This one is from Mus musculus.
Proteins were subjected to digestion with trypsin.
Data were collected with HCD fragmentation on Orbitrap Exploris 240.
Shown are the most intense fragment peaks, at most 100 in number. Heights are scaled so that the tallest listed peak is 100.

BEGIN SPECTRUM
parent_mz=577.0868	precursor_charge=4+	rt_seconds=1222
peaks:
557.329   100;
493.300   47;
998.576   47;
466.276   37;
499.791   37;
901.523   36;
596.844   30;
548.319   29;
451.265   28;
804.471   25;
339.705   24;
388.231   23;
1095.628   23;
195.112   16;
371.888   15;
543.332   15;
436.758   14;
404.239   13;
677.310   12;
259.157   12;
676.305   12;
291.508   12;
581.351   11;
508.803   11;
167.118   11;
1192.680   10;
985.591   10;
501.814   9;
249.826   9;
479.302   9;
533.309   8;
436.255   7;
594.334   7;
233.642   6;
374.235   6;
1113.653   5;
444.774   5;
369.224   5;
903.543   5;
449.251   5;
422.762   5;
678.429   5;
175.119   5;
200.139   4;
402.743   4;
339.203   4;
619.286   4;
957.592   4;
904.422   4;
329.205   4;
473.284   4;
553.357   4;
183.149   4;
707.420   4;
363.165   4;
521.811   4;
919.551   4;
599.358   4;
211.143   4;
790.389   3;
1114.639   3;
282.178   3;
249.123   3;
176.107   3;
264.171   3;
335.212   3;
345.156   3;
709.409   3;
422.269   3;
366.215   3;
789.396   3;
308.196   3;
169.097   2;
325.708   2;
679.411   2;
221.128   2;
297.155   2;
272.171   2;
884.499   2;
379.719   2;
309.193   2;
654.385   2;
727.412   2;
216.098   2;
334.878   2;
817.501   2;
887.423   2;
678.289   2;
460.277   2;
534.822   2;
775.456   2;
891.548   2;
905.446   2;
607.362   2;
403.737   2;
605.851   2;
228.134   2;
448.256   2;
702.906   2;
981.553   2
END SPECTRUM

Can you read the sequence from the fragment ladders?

The precursor has m/z 577.0868 and charge 4+, which gives a neutral mass of 2304.318 Da.

y series, read from the C-terminus, starting from water plus a proton (19.018):
y1 175.119: +156.101 = R
y2 272.171: +97.052 = P
y3 369.224: +97.053 = P
y4 466.276: +97.052 = P
y5 594.334: +128.058 = Q
y6 707.420: +113.086 = L/I
y7 804.471: +97.051 = P
y8 901.523: +97.052 = P
y9 998.576: +97.053 = P
y10 1095.628: +97.052 = P
y11 1192.680: +97.052 = P
End of the y ladder to MH+: 1112.65 = unidentified residues

b ladder, starting at 1.007 for a proton, read from the N-terminus:
b? 581.351: +580.344 = unidentified residues
b? 775.456: +194.105 = maybe P + P
b? 985.591: +210.135 = a gap that fits L/I + P (order open)
b? 1113.653: +128.062 = Q

That gives [580.344 Da][194.105 Da][210.135 Da]QPPPPPLQPPPR; these steps do not settle the rest. Leu and Ile weigh the same, so both are written L.

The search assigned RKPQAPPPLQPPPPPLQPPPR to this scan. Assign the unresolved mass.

Gap 580.344 -> RKPQA (580.345)
Gap 194.105 -> PP (194.106)
Gap 210.135 -> PL (210.137)
The peptide's calculated mass is 2304.322 Da.

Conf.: very strong
Annotation: 167.118 (int(PP-CO)); 169.097 (int(AP)); 175.119 (y1); 183.149 (int(PL-CO)); 195.112 (int(PP)); 211.143 (int(PL)); 233.642 (y4++); 259.157 (b7+++); 272.171 (y2); 291.508 (b8+++); 297.155 (int(PQA)); 308.196 (int(PPL)); 329.205 (b9+++); 339.203 (int(PLQ)); 339.705 (b6++); 369.224 (y3); 371.888 (b10+++); 379.719 (b7-NH3++); 388.231 (b7++); 402.743 (y7++); 404.239 (b11+++); 436.255 (int(PPLQ)); 436.758 (b8++); 449.251 (y4-NH3); 451.265 (y8++); 466.276 (y4); 493.300 (b9++); 499.791 (y9++); 533.309 (int(PPPLQ)); 548.319 (y10++); 553.357 (a5); 557.329 (b10++); 581.351 (b5); 594.334 (y5); 596.844 (y11++); 599.358 (int(PPPPPL)); 605.851 (b11++); 654.385 (b12++); 702.906 (b13++); 707.420 (y6); 775.456 (b7); 804.471 (y7); 884.499 (y8-NH3); 901.523 (y8); 957.592 (a9); 981.553 (y9-NH3); 985.591 (b9); 998.576 (y9); 1095.628 (y10); 1113.653 (b10); 1192.680 (y11)